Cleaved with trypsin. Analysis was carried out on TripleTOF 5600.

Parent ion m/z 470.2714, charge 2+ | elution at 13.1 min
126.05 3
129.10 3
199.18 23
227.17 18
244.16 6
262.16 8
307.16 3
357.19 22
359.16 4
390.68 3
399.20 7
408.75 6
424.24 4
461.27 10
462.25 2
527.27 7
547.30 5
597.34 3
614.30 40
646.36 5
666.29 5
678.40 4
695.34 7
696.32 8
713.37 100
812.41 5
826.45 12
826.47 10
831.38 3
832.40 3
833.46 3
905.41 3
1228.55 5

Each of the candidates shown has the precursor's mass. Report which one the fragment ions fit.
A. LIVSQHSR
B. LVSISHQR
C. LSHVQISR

Best fit: A

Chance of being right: 0.99
Peak assignments: 527.27 y4+; 614.30 y5+; 713.37 y6+; 357.19 y6++; 826.45 y7+; 678.40 b6+; 199.18 a2+; 461.27 precursor-H2O++